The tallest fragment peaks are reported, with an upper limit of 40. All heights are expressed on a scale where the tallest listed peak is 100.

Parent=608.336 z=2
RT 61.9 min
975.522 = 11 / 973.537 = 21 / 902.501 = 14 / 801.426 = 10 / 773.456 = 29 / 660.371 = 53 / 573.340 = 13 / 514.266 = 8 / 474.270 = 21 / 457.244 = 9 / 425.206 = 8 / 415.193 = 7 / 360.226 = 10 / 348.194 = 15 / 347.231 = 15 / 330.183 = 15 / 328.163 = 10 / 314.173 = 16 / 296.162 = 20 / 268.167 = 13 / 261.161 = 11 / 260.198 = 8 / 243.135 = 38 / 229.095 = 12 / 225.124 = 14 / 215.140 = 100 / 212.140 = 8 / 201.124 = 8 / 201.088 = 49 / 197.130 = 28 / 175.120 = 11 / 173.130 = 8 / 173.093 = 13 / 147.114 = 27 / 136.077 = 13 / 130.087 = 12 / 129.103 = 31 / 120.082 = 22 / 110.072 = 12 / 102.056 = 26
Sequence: ELAEISVNNVK [confident]
Mods: none
Formula: C52H90N14O19
Matched intensity: 74%
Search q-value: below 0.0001
Source protein: Coatomer subunit alpha (CAALFM_C301720CA, A0A1D8PJB0)
Location: 493-503
Measured neutral mass: 1214.657 Da
Residues the ladder does not order: E1-L2, N9-V10
Peaks accounted for: {"147.11": "y1", "360.23": "y3", "474.27": "y4", "573.34": "y5", "660.37": "y6", "773.46": "y7", "902.50": "y8", "973.54": "y9", "243.14": "b2", "314.17": "b3", "129.10": "y1-H2O", "130.09": "y1-NH3", "457.24": "y4-NH3", "225.12": "b2-H2O", "296.16": "b3-H2O", "425.21": "b4-H2O", "102.06": "a1", "215.14": "a2", "173.09": "int(AE-CO)", "173.13": "int(IS-CO)", "201.09": "int(AE)", "201.12": "int(IS)", "229.10": "int(NN)", "328.16": "int(VNN)", "415.19": "int(SVNN)"}

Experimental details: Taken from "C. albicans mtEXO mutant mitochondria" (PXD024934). The sample analysed here came from Candida albicans. The sample: material: isolated mitochondria; extract: FASP trypsin digest. The protease used was trypsin. The instrument was LTQ Orbitrap Elite, and the fragmentation method was HCD.